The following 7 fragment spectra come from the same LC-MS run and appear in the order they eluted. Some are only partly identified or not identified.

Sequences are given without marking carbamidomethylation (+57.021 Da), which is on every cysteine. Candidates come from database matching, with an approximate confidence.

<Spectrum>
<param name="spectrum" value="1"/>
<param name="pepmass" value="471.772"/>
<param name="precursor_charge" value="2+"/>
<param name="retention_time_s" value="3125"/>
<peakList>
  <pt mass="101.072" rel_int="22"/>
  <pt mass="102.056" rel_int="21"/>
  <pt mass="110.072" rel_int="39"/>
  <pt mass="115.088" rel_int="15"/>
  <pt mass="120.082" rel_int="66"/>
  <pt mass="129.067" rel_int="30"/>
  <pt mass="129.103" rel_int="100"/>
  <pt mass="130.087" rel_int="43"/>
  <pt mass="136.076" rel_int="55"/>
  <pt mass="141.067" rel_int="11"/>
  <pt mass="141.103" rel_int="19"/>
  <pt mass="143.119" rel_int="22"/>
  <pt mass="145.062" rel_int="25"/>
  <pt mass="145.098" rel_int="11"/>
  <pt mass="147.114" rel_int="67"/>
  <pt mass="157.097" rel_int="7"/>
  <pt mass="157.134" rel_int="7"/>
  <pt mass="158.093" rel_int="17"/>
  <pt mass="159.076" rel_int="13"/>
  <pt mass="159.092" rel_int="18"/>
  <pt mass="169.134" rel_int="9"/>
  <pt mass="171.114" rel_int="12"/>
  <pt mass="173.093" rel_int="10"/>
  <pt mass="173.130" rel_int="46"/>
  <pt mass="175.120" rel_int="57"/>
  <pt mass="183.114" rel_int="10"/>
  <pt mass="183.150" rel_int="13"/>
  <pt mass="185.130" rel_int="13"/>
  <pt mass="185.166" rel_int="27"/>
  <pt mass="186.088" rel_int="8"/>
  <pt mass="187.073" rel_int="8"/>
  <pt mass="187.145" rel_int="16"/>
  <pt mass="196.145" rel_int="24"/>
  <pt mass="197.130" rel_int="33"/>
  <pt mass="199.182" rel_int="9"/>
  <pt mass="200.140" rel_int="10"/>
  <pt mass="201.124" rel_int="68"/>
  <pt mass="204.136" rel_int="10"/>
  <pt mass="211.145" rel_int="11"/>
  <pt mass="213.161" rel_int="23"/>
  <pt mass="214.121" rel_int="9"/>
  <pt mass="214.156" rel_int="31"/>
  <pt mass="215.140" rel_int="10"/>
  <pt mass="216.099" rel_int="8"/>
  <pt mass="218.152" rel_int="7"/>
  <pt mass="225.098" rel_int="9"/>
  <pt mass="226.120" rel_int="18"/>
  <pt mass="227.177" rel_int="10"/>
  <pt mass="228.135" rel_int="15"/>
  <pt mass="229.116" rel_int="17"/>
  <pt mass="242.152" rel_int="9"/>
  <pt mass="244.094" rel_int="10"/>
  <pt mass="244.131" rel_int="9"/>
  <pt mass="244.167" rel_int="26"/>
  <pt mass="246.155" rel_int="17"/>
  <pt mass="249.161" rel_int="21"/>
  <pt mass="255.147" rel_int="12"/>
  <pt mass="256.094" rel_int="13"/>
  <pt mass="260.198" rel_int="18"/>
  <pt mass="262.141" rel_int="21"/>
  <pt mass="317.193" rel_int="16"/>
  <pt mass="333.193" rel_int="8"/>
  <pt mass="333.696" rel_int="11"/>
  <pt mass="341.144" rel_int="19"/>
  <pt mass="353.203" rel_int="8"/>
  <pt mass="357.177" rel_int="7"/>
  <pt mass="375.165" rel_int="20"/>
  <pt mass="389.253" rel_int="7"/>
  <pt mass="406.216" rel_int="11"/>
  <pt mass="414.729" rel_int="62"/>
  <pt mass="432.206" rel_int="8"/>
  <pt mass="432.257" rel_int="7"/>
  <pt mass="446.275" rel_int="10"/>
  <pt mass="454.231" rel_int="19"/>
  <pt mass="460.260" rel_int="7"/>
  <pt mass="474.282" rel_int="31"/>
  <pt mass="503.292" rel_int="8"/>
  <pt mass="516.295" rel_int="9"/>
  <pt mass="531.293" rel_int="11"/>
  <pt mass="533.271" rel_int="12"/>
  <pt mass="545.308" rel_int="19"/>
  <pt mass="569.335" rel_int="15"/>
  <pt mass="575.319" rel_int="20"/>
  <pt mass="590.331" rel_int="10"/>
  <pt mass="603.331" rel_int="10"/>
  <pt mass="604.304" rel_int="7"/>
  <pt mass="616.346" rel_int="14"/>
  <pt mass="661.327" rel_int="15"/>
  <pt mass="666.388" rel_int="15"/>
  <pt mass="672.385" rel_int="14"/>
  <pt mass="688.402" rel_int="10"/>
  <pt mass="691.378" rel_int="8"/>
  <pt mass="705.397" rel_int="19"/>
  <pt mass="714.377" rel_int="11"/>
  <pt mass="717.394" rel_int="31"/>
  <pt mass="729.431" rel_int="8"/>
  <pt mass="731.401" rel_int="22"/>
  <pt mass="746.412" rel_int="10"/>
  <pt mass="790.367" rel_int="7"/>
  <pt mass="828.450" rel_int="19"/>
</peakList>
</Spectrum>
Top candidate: unassigned

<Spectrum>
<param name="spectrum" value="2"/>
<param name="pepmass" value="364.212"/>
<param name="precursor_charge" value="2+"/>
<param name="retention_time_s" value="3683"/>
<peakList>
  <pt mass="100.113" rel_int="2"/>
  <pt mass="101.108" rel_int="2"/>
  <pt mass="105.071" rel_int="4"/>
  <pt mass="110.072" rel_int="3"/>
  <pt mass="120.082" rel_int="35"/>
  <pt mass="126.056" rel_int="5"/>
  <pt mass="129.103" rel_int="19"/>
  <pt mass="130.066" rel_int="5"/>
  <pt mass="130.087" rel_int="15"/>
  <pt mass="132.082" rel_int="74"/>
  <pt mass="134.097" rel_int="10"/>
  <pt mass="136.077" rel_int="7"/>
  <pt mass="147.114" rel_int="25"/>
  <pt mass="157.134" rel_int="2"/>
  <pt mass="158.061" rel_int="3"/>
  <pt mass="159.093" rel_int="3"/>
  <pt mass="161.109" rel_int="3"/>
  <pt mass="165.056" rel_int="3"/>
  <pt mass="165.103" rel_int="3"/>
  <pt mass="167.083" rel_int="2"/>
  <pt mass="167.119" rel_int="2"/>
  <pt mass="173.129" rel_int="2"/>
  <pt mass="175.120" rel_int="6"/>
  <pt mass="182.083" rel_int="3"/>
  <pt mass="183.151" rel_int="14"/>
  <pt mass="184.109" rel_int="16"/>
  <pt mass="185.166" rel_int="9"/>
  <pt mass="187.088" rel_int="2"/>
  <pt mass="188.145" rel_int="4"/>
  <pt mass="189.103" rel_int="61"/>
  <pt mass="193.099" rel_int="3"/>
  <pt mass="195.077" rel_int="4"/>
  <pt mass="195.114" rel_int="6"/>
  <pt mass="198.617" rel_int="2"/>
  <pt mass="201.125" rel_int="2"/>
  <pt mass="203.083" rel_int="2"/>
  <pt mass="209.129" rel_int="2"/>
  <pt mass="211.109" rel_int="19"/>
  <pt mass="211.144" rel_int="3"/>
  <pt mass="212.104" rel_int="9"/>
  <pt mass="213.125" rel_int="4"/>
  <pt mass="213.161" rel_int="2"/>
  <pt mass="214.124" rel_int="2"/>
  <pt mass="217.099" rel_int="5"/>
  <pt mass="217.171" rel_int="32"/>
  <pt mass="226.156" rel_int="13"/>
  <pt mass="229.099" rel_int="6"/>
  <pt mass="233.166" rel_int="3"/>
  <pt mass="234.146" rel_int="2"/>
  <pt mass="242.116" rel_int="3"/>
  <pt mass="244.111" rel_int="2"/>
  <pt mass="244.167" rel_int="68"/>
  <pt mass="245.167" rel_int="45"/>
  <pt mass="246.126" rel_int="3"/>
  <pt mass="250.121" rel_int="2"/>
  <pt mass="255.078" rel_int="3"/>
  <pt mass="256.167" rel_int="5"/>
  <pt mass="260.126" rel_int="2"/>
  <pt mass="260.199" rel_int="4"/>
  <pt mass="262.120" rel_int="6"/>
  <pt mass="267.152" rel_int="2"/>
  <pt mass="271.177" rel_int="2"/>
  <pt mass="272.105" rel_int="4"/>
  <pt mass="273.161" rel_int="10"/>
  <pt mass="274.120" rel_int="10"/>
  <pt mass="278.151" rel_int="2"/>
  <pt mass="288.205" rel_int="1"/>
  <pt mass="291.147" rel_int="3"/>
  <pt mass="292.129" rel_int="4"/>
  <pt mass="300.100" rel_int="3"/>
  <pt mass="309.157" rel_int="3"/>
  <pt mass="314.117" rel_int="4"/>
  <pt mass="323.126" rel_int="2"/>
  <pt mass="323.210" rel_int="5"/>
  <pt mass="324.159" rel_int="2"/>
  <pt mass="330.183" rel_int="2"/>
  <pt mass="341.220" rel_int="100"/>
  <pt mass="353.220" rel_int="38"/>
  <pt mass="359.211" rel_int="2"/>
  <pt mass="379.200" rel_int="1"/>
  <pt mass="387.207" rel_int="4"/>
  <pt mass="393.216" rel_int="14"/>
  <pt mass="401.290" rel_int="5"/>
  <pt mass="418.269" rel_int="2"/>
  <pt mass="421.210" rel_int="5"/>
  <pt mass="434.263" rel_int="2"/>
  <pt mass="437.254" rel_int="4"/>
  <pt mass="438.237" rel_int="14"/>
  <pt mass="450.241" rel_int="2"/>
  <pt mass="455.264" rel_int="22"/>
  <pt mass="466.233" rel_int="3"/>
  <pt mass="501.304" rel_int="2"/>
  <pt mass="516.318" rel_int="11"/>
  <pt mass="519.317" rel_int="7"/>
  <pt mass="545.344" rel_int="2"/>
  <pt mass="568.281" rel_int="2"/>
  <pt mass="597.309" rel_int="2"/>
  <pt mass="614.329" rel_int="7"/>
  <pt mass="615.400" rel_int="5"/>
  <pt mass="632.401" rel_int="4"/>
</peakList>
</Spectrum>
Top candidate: unknown

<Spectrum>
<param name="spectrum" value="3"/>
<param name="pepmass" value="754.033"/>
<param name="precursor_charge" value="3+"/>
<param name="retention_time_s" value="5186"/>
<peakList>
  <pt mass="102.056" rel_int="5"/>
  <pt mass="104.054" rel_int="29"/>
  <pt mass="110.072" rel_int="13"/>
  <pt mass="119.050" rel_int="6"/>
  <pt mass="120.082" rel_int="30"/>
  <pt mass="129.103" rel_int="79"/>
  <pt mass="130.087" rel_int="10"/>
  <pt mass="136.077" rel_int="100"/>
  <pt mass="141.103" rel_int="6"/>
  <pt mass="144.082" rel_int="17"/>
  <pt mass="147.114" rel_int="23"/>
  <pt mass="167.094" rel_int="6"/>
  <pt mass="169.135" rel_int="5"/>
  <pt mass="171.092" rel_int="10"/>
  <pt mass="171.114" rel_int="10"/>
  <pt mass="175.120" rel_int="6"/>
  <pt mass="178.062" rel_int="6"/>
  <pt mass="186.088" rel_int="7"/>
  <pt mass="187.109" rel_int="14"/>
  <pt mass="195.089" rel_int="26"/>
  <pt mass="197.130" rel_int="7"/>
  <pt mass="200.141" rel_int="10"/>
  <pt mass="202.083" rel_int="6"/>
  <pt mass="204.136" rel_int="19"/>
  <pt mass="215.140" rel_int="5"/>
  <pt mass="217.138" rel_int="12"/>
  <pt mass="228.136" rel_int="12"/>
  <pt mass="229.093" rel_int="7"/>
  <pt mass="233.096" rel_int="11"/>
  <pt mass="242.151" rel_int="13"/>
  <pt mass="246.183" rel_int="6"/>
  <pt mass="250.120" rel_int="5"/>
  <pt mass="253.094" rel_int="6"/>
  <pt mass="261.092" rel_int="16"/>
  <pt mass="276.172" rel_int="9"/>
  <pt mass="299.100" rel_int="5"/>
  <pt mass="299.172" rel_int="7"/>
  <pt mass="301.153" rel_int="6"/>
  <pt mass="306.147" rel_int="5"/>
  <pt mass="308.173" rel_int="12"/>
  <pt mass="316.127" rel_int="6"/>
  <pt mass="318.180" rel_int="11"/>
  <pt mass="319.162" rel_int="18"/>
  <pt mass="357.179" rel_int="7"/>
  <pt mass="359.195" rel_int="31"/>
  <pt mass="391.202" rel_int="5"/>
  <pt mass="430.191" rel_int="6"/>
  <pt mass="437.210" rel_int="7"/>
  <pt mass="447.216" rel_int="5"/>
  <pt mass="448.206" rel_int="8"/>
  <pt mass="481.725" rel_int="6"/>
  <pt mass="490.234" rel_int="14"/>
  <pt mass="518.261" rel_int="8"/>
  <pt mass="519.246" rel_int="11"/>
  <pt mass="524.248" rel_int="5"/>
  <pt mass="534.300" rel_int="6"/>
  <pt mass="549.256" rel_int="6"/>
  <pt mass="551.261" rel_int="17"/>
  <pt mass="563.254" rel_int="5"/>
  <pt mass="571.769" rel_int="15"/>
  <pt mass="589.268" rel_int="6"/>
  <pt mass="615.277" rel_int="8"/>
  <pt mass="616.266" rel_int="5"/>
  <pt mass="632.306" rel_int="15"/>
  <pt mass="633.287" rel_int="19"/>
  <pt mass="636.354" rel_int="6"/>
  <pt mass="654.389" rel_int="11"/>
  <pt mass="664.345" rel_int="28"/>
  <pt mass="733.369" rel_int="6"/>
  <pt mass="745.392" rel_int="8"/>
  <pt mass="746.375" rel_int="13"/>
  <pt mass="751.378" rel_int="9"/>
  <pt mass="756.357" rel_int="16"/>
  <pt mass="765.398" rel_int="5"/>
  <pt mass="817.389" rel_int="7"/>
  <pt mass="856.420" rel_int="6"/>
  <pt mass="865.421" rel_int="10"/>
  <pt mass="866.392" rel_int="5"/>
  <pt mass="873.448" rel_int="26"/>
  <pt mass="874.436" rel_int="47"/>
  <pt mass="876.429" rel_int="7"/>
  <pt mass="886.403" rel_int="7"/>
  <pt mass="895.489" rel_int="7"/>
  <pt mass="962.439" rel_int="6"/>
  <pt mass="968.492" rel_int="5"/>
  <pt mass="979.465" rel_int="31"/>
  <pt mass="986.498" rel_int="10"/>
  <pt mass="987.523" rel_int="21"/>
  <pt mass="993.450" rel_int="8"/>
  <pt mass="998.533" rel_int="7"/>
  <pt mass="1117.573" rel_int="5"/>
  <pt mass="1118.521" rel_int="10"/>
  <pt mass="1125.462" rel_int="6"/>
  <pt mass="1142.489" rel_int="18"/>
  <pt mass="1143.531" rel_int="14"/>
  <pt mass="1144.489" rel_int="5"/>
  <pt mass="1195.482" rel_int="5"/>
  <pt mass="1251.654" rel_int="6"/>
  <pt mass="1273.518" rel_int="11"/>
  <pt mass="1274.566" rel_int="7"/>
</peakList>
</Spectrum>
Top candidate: unassigned
Seems to contain ions of: GHLENISNNYMIGAINAENGK [z=3] - 147.114: y1 | 195.089: b2 | 204.136: y2 | 308.173: b3 | 318.180: y3 | 447.216: y4 | 551.261: b5 | 664.345: b6 | 751.378: b7 | 865.421: b8 | 873.448: y9 | 979.465: b9 | 1117.573: y11

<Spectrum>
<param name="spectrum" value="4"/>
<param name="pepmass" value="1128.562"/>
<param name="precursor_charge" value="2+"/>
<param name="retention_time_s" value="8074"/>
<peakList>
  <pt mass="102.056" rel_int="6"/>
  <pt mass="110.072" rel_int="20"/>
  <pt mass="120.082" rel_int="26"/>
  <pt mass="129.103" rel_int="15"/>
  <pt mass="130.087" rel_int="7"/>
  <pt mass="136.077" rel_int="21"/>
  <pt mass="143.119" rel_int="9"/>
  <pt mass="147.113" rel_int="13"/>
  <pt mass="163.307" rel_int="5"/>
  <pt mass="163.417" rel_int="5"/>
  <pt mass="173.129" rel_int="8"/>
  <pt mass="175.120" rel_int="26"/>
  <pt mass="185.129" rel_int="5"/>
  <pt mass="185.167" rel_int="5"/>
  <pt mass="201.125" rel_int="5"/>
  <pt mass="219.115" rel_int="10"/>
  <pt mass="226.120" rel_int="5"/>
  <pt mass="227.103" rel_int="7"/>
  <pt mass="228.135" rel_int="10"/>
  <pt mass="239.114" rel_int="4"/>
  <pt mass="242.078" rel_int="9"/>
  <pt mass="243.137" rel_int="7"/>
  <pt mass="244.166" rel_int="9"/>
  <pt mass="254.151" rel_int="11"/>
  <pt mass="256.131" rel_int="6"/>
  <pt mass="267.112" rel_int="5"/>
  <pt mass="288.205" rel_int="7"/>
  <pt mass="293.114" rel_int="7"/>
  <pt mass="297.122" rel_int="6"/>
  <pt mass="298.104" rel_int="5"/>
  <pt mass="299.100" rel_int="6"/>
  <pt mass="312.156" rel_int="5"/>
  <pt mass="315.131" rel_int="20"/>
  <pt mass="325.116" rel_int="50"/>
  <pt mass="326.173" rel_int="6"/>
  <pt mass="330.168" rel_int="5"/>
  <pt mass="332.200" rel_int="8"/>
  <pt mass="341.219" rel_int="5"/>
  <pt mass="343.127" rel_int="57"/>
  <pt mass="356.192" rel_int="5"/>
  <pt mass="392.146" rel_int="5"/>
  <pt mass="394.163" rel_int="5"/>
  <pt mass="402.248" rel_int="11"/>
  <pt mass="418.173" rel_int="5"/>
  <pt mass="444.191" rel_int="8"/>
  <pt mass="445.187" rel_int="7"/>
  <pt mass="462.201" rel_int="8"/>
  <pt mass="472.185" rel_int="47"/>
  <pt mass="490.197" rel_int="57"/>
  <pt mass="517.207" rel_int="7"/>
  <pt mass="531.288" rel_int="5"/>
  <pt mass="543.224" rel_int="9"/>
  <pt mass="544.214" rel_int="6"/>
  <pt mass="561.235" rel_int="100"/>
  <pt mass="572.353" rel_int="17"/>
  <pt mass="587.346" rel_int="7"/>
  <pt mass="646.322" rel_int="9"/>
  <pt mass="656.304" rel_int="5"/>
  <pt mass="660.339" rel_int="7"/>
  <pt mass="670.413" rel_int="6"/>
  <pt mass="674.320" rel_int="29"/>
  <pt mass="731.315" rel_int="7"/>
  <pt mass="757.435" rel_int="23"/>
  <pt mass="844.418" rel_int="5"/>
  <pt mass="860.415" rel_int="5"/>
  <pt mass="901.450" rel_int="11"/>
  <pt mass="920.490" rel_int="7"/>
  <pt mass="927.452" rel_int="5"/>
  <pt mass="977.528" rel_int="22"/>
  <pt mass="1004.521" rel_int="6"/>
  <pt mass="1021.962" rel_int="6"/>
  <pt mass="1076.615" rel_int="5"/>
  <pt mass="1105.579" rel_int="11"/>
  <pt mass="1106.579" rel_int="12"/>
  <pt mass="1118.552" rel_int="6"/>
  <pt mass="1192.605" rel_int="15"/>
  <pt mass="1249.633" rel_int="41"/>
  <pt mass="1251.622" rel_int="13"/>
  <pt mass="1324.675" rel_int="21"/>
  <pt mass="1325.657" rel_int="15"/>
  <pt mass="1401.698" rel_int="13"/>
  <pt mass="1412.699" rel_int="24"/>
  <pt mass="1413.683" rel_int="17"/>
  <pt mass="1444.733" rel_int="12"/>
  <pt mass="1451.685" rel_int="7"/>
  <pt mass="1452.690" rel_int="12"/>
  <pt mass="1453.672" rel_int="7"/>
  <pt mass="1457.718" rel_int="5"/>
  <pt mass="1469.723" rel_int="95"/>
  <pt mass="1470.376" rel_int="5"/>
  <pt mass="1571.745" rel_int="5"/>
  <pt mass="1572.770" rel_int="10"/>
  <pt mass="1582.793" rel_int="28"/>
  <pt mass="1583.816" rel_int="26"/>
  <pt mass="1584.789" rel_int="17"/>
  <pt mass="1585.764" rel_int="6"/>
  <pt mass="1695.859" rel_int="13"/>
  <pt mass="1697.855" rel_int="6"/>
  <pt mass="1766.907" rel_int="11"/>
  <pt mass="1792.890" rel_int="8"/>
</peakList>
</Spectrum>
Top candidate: no peptide assigned

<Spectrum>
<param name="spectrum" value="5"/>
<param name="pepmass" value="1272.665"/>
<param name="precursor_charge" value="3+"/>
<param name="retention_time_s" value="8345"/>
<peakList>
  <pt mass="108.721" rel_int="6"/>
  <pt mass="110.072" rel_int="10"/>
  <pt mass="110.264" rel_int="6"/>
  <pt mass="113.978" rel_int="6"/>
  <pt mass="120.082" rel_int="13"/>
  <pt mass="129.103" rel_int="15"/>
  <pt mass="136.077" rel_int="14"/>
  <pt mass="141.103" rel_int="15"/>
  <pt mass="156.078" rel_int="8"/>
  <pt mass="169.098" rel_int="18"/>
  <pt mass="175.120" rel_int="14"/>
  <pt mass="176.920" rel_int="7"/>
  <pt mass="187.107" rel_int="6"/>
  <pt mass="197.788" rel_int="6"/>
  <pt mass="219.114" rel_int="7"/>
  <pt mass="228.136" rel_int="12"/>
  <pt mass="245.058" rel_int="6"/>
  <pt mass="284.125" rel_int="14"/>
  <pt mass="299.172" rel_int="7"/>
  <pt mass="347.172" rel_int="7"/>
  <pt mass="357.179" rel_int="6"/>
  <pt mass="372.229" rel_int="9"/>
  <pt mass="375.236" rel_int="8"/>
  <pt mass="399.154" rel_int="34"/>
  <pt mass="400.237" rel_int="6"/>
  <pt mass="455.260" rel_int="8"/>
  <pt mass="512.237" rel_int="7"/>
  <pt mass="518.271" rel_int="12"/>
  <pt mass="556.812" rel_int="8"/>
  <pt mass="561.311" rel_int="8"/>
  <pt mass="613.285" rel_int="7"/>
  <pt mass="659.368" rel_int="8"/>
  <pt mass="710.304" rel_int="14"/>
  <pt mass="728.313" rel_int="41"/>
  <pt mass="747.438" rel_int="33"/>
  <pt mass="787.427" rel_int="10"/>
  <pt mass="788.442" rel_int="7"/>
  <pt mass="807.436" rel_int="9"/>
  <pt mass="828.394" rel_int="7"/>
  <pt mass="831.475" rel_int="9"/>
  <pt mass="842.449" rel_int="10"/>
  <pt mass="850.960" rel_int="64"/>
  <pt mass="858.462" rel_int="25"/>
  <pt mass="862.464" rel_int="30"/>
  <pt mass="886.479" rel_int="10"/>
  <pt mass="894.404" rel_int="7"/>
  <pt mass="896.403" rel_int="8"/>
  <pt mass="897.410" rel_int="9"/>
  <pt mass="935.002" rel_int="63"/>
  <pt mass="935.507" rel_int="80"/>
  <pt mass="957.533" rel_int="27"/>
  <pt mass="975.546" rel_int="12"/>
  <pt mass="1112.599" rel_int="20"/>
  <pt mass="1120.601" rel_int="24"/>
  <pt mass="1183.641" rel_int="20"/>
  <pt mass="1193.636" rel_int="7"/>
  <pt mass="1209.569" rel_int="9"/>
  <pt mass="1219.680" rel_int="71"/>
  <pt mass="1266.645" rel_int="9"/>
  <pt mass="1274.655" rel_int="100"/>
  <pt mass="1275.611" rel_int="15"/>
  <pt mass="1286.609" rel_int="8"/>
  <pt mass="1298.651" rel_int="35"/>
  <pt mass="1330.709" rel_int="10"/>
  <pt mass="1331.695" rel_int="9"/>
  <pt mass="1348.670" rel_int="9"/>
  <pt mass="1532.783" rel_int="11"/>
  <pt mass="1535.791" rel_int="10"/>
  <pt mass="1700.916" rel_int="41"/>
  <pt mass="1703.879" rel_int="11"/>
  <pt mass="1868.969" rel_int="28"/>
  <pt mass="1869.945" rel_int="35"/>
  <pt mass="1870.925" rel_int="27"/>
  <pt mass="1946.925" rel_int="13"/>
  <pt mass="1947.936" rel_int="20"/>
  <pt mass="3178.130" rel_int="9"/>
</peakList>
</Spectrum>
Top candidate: no peptide assigned

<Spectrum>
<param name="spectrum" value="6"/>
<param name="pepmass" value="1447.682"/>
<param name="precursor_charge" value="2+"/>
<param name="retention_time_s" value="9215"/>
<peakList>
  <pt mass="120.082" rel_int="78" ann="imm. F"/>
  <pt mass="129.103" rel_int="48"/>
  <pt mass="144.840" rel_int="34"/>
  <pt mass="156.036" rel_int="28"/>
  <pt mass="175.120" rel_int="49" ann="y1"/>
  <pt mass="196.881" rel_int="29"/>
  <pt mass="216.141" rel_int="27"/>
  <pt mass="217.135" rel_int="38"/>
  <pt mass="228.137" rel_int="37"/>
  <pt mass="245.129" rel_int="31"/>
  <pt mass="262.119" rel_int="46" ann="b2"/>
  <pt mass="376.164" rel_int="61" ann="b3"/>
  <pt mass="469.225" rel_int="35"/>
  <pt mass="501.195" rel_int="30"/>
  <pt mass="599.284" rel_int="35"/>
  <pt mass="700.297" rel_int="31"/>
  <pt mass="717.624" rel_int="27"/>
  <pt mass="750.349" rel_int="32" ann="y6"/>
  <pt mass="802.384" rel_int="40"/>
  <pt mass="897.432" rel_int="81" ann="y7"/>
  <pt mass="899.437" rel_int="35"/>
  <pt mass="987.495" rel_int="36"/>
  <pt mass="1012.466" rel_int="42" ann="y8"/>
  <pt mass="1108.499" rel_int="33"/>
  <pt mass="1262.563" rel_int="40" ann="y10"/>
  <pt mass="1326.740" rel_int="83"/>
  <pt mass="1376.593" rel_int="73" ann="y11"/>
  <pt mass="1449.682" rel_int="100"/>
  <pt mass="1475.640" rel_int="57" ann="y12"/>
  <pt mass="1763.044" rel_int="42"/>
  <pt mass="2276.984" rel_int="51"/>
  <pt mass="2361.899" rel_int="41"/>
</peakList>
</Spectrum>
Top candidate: FNNLEPGEYELLVNSYDFGFEQNR
Estimated probability: 0.90
Could also be: none
PTMs: none; Source protein: ER membrane protein complex subunit 7 beta-sandwich domain-containing protein (CAALFM_C106500WA, Q5AAP7); Order not fixed by the main ion series: F1-N2, L4-L12, S15-Y16, G19-N23

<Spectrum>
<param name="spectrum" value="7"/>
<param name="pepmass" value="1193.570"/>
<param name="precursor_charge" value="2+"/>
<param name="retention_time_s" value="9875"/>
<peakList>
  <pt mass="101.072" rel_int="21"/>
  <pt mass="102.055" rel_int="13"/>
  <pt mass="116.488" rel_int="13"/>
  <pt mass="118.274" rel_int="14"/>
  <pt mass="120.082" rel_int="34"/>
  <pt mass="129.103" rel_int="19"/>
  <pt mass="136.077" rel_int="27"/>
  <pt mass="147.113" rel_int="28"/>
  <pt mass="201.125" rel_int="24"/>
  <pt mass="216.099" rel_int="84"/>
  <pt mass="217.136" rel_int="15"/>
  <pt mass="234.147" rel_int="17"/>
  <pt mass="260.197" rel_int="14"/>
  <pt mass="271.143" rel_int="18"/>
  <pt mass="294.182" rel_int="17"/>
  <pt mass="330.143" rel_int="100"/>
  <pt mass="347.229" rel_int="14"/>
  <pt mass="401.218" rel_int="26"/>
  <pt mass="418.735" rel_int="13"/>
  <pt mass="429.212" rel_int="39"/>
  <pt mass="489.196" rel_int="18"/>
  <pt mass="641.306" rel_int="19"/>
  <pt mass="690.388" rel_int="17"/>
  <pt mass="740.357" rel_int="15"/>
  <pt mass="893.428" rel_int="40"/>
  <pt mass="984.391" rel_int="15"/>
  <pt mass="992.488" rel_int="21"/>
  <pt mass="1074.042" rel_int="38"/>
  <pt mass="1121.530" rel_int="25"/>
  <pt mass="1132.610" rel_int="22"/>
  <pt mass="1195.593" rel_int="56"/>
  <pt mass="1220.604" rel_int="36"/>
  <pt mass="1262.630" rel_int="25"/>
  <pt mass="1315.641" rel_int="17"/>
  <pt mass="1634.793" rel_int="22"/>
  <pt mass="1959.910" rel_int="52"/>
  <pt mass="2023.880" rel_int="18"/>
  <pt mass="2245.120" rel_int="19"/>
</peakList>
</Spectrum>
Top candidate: unidentified

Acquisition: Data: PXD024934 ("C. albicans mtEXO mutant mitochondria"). The biological source of the sample is Candida albicans. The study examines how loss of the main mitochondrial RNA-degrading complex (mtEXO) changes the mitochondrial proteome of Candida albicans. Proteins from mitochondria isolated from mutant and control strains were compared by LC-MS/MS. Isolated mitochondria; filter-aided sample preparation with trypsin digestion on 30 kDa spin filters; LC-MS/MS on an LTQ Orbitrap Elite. The sample: material: isolated mitochondria; extract: FASP trypsin digest. The protein sample was treated with trypsin for digestion. MS instrument: LTQ Orbitrap Elite | fragmentation: HCD.